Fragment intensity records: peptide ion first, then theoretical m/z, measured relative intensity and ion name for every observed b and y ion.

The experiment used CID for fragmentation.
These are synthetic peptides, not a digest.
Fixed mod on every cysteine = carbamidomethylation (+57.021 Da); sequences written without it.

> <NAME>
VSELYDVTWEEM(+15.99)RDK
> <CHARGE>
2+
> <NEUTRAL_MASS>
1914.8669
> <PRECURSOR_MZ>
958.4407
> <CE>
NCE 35
316.150|6 <b(3)>
418.241|5 <y(3)>
429.234|9 <b(4)>
505.224|2 <y(7)^2>
555.748|3 <y(8)^2>
565.276|21 <y(4)>
592.298|12 <b(5)>
605.282|10 <y(9)^2>
662.796|8 <y(10)^2>
694.319|26 <y(5)>
707.325|29 <b(6)>
744.327|22 <y(11)^2>
800.869|52 <y(12)^2>
806.393|19 <b(7)>
823.361|36 <y(6)>
865.391|26 <y(13)^2>
885.388|6 <b(14)^2>
907.441|9 <b(8)>
908.907|21 <y(14)^2>
1009.441|56 <y(7)>
1093.520|14 <b(9)>
1110.488|100 <y(8)>
1209.557|79 <y(9)>
1222.563|6 <b(10)>
1324.584|60 <y(10)>
1351.605|3 <b(11)>
1487.647|26 <y(11)>
1600.731|4 <y(12)>
1654.742|3 <b(13)>
1769.769|19 <b(14)>
//

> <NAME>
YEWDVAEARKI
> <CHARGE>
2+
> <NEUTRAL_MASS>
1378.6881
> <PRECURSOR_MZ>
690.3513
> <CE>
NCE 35
260.197|4 <y(2)>
293.113|26 <b(2)>
308.692|1 <y(5)^2>
344.211|1 <y(6)^2>
393.745|8 <y(7)^2>
416.298|7 <y(3)>
451.259|4 <y(8)^2>
479.193|11 <b(3)>
487.335|76 <y(4)>
544.298|100 <y(9)^2>
560.757|10 <b(9)^2>
594.219|30 <b(4)>
608.820|12 <y(10)^2>
616.378|34 <y(5)>
624.804|8 <b(10)^2>
687.415|1 <y(6)>
693.288|1 <b(5)>
764.325|6 <b(6)>
786.483|57 <y(7)>
893.368|6 <b(7)>
901.510|38 <y(8)>
964.405|3 <b(8)>
1087.589|28 <y(9)>
1120.506|11 <b(9)>
1216.632|1 <y(10)>
1248.601|1 <b(10)>
//

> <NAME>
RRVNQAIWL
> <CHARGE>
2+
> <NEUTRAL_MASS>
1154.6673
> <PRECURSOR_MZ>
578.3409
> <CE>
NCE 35
263.664|5 <b(4)^2>
318.181|31 <y(2)>
327.693|17 <b(5)^2>
363.212|60 <b(6)^2>
412.278|7 <b(3)>
419.754|100 <b(7)^2>
431.265|2 <y(3)>
500.290|3 <y(8)^2>
502.302|1 <y(4)>
512.794|88 <b(8)^2>
526.321|9 <b(4)>
630.361|1 <y(5)>
654.379|4 <b(5)>
725.417|9 <b(6)>
744.404|1 <y(6)>
838.501|23 <b(7)>
843.472|1 <y(7)>
999.573|4 <y(8)>
1024.580|2 <b(8)>
//

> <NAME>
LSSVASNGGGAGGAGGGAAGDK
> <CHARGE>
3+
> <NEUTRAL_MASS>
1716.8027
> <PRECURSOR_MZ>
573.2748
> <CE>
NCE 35
201.123|1 <b(2)>
231.121|1 <y(5)^2>
262.140|4 <y(2)>
288.143|1 <y(7)^2>
288.155|1 <b(3)>
316.654|2 <y(8)^2>
319.161|10 <y(3)>
352.172|6 <y(9)^2>
380.683|9 <y(10)^2>
387.224|3 <b(4)>
390.198|11 <y(4)>
409.194|22 <y(11)^2>
444.712|8 <y(12)^2>
458.261|5 <b(5)>
461.235|10 <y(5)>
473.223|2 <y(13)^2>
501.734|2 <y(14)^2>
518.257|20 <y(6)>
530.244|11 <y(15)^2>
545.293|17 <b(6)>
587.266|2 <y(16)^2>
630.782|3 <y(17)^2>
632.300|100 <y(8)>
659.336|1 <b(7)>
666.300|9 <y(18)^2>
703.337|12 <y(9)>
715.835|1 <y(19)^2>
716.357|1 <b(8)>
760.358|13 <y(10)>
773.379|1 <b(9)>
817.380|16 <y(11)>
830.400|3 <b(10)>
888.417|1 <y(12)>
901.437|8 <b(11)>
958.459|4 <b(12)>
1002.460|1 <y(14)>
1015.480|3 <b(13)>
1086.517|1 <b(14)>
//

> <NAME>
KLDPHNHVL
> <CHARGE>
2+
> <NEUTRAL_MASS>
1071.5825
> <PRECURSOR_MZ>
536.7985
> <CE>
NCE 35
231.170|4 <y(2)>
242.186|3 <b(2)>
296.166|1 <b(5)^2>
310.169|1 <y(5)^2>
353.188|1 <b(6)^2>
357.213|42 <b(3)>
368.229|3 <y(3)>
416.209|2 <y(7)^2>
421.717|27 <b(7)^2>
471.251|100 <b(8)^2>
472.751|6 <y(8)^2>
482.272|5 <y(4)>
591.325|4 <b(5)>
619.331|2 <y(5)>
705.368|4 <b(6)>
716.384|58 <y(6)>
831.411|6 <y(7)>
842.427|7 <b(7)>
941.495|1 <b(8)>
944.495|4 <y(8)>
//

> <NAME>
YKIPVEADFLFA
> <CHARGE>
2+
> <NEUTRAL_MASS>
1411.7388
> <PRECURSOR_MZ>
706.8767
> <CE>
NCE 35
237.123|20 <y(2)>
292.166|24 <b(2)>
350.207|3 <y(3)>
401.229|1 <b(7)^2>
405.250|32 <b(3)>
458.742|1 <b(8)^2>
497.276|5 <y(4)>
502.302|2 <b(4)>
532.277|5 <b(9)^2>
588.819|15 <b(10)^2>
601.371|18 <b(5)>
612.303|7 <y(5)>
625.345|2 <y(11)^2>
662.353|100 <b(11)^2>
683.340|7 <y(6)>
730.413|21 <b(6)>
801.451|19 <b(7)>
812.383|13 <y(7)>
911.451|2 <y(8)>
916.477|15 <b(8)>
1008.504|61 <y(9)>
1063.546|17 <b(9)>
1121.588|27 <y(10)>
1176.630|82 <b(10)>
1249.683|1 <y(11)>
1323.698|1 <b(11)>
//

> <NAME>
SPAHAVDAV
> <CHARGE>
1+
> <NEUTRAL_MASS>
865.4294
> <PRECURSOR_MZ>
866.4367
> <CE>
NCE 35
256.129|1 <b(3)>
304.150|1 <y(3)>
393.188|9 <b(4)>
403.219|1 <y(4)>
464.225|24 <b(5)>
474.256|1 <y(5)>
563.294|57 <b(6)>
611.315|43 <y(6)>
678.321|57 <b(7)>
682.352|17 <y(7)>
749.358|100 <b(8)>
779.405|3 <y(8)>
//

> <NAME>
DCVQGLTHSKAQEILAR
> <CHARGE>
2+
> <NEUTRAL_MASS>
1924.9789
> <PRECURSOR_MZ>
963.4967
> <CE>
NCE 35
276.065|1 <b(2)>
359.240|6 <y(3)>
375.133|2 <b(3)>
456.206|1 <b(8)^2>
472.324|11 <y(4)>
499.722|1 <b(9)^2>
503.192|1 <b(4)>
560.213|5 <b(5)>
576.828|2 <y(10)^2>
599.288|1 <b(11)^2>
601.367|7 <y(5)>
627.352|6 <y(11)^2>
663.317|1 <b(12)^2>
673.297|3 <b(6)>
683.894|3 <y(12)^2>
712.404|17 <y(13)^2>
729.425|12 <y(6)>
774.345|4 <b(7)>
776.434|5 <y(14)^2>
784.380|3 <b(14)^2>
800.462|31 <y(7)>
825.968|15 <y(15)^2>
840.922|2 <b(15)^2>
876.441|3 <b(16)^2>
905.983|100 <y(16)^2>
911.404|12 <b(8)>
928.557|21 <y(8)>
998.436|8 <b(9)>
1015.589|43 <y(9)>
1126.531|8 <b(10)>
1152.648|39 <y(10)>
1197.568|1 <b(11)>
1253.696|40 <y(11)>
1325.627|4 <b(12)>
1366.780|6 <y(12)>
1423.802|14 <y(13)>
1454.669|5 <b(13)>
1551.860|4 <y(14)>
1567.753|4 <b(14)>
1650.929|1 <y(15)>
1680.837|3 <b(15)>
1751.875|5 <b(16)>
//

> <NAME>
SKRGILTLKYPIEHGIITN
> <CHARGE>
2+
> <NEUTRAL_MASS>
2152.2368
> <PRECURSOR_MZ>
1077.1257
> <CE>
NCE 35
372.235|1 <b(3)>
429.257|1 <b(4)>
499.329|1 <b(9)^2>
517.298|1 <y(5)>
542.341|3 <b(5)>
629.388|1 <b(11)^2>
654.357|12 <y(6)>
655.425|8 <b(6)>
685.930|1 <b(12)^2>
699.393|1 <y(12)^2>
750.451|1 <b(13)^2>
756.473|1 <b(7)>
783.400|3 <y(7)>
806.459|1 <y(14)^2>
818.980|32 <b(14)^2>
847.491|15 <b(15)^2>
869.557|17 <b(8)>
891.512|1 <y(16)^2>
896.484|3 <y(8)>
904.033|76 <b(16)^2>
960.575|100 <b(17)^2>
969.562|15 <y(17)^2>
993.536|51 <y(9)>
997.652|55 <b(9)>
1011.099|30 <b(18)^2>
1033.610|7 <y(18)^2>
1156.600|23 <y(10)>
1160.715|61 <b(10)>
1257.768|1 <b(11)>
1284.695|9 <y(11)>
1370.852|12 <b(12)>
1397.779|6 <y(12)>
1498.826|4 <y(13)>
1499.894|35 <b(13)>
1611.911|2 <y(14)>
1636.953|7 <b(14)>
1693.975|1 <b(15)>
1724.995|1 <y(15)>
1782.016|2 <y(16)>
1807.059|1 <b(16)>
//

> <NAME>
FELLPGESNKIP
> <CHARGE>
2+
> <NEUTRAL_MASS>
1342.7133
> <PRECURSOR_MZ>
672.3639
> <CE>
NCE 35
277.118|3 <b(2)>
390.202|6 <b(3)>
503.286|10 <b(4)>
534.308|1 <y(10)^2>
558.290|18 <b(10)^2>
558.325|18 <y(5)>
598.830|9 <y(11)^2>
614.832|100 <b(11)^2>
687.367|1 <y(6)>
786.403|4 <b(7)>
841.441|11 <y(8)>
954.525|2 <y(9)>
987.478|1 <b(9)>
1067.609|1 <y(10)>
1115.573|1 <b(10)>
1196.652|4 <y(11)>
1228.657|36 <b(11)>
//